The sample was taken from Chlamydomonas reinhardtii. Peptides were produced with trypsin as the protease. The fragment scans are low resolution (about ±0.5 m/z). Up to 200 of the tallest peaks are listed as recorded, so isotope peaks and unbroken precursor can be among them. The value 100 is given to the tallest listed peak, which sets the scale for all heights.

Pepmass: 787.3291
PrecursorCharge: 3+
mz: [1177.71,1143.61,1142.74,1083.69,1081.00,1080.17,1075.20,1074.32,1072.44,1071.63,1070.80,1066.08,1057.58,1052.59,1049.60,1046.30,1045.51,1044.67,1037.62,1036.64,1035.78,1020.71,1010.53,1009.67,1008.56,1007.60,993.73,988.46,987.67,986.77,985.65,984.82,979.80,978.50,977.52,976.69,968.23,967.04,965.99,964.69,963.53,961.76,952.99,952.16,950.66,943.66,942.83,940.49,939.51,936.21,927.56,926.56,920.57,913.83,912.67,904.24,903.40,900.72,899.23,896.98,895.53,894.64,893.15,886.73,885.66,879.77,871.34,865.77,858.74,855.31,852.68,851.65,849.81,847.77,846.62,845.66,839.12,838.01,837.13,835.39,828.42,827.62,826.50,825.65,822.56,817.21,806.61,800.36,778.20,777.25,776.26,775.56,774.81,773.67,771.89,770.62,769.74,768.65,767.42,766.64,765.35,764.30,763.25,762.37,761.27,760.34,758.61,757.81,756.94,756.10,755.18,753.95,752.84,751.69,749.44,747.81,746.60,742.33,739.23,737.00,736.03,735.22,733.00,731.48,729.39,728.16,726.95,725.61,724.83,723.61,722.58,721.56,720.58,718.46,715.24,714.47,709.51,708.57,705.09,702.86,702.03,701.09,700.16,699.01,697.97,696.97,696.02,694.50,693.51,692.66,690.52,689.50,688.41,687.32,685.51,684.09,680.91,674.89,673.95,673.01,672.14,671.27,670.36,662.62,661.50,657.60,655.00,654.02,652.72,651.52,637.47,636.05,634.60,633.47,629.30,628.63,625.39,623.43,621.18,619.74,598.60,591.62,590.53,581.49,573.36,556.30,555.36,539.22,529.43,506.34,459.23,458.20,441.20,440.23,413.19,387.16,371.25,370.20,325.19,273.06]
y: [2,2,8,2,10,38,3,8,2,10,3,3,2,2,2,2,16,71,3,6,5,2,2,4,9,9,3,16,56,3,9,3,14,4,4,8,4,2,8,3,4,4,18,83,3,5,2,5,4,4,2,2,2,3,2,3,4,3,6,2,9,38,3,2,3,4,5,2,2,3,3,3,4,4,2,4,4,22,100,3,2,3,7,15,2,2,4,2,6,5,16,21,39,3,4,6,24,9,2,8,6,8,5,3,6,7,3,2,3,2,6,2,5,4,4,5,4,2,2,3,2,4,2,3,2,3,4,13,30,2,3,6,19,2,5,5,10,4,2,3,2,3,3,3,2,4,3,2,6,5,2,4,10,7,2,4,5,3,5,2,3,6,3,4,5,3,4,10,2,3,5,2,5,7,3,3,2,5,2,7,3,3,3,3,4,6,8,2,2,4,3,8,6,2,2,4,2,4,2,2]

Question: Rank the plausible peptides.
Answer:
  SNANADDPGTATGMHDLADMAER (confidence 99%)

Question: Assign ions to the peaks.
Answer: b4 at 387.16 | b5 at 458.20 | b5 M+1 at 459.23 | b7 at 688.41 | b7 M+1 at 689.50 | y13^2+ at 709.51 | y21^3+ or b15^2+ at 720.58 | y16^2+ at 837.13 | y17^2+ at 894.64 | y18^2+ at 952.16 | y19^2+ at 987.67 | y20^2+ at 1044.67 | y21^2+ at 1080.17